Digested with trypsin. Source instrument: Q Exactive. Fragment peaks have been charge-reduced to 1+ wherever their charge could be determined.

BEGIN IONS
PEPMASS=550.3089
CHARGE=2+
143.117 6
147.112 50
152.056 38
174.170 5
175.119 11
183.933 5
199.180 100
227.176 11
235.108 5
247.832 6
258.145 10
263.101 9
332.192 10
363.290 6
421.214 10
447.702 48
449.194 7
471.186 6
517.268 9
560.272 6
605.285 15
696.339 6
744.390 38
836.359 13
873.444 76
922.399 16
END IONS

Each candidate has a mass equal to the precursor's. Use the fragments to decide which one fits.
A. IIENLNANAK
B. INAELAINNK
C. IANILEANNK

A, i.e. IIENLNANAK. A count of matched b and y ions gives 6 for A, 1 for B and 1 for C.

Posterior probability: 0.99
Annotation: 147.112: y1+, 199.180: a2+, 227.176: b2+, 332.192: y3+, 517.268: y5+, 744.390: y7+, 873.444: y8+